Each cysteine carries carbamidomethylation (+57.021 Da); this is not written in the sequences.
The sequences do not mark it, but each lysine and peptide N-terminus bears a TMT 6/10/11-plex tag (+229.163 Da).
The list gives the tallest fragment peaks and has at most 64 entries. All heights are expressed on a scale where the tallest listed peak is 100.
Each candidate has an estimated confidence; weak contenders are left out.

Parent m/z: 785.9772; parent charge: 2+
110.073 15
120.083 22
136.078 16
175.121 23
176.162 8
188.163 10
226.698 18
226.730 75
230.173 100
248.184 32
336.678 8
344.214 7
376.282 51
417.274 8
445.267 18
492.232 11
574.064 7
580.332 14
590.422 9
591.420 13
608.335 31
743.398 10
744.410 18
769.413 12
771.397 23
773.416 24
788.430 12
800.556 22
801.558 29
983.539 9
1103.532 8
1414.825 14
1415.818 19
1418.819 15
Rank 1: GGTYYPITIK (prob. 99%)
Modifications: only the fixed ones
Calculated mass: 1569.9172 Da
Precursor error: +14.4 ppm
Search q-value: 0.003
Order taken from the database: G1-G2, P6-I7, T8-I9
Peak assignments:
110.073 15 unknown
120.083 22 unknown
136.078 16 immonium Y
175.121 23 unknown
176.162 8 unknown
188.163 10 unknown
226.698 18 unknown
226.730 75 unknown
230.173 100 intact tag
248.184 32 unknown
336.678 8 unknown
344.214 7 b2
376.282 51 y1
417.274 8 a3
445.267 18 b3
492.232 11 unknown
574.064 7 unknown
580.332 14 a4
590.422 9 y3
591.420 13 unknown
608.335 31 b4
743.398 10 a5
744.410 18 unknown
769.413 12 unknown
771.397 23 b5
773.416 24 unknown
788.430 12 unknown
800.556 22 y5
801.558 29 unknown
983.539 9 unknown
1103.532 8 unknown
1414.825 14 unknown
1415.818 19 unknown
1418.819 15 unknown

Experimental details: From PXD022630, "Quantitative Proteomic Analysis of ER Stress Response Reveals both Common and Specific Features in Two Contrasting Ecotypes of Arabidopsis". Organism(s): Arabidopsis thaliana. Experimental condition: material: whole seedlings. enzyme=trypsin. Setup: Q Exactive, HCD.